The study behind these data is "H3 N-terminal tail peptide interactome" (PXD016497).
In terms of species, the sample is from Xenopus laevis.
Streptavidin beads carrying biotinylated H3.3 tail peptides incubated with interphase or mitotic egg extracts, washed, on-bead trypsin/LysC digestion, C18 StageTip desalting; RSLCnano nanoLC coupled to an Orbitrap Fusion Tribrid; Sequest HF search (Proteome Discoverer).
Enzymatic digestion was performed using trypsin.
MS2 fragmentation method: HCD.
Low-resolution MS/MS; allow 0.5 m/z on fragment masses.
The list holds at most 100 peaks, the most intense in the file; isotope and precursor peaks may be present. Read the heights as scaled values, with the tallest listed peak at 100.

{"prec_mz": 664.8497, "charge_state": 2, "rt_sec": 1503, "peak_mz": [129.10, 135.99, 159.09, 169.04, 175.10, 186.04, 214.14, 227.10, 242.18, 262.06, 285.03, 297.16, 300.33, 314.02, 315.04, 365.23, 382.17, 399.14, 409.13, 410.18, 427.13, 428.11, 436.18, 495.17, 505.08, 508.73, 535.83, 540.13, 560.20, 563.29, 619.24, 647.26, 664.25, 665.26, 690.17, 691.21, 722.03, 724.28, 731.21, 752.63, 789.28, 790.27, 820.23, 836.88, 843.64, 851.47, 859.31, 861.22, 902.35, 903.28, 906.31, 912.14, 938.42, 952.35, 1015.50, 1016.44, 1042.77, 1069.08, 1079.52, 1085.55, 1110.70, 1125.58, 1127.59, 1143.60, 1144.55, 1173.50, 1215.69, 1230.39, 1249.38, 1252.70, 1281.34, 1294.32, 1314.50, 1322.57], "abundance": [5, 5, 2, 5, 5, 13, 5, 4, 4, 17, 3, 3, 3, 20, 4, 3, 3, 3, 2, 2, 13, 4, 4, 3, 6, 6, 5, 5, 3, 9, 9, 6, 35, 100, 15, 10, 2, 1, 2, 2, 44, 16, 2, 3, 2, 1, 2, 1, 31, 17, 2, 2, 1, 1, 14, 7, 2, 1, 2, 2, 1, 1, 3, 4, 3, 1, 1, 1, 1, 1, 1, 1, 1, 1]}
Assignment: GQQLIVANAGDSR
Confidence in the match: secure, 99%
Modified residues: none
Precursor mass error: +0.3 ppm
Backbone bonds with an ion: 10 of 12
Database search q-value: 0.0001
Explained peaks: 169.04 b2-NH3 | 175.10 y1 | 186.04 b2 | 262.06 y2 | 297.16 b3-NH3 | 314.02 b3 | 399.14 a4 | 409.13 b4-H2O | 427.13 b4 | 428.11 b4 M+1 | 505.08 y5 | 508.73 y10++ | 540.13 b5 | 563.29 y11-H2O++ | 619.24 y6 | 690.17 y7 | 789.28 y8 | 790.27 y8 M+1 | 902.35 y9 | 903.28 y9 M+1 | 952.35 b10 | 1015.50 y10 | 1016.44 y10 M+1 | 1125.58 y11-H2O | 1143.60 y11 | 1144.55 y11 M+1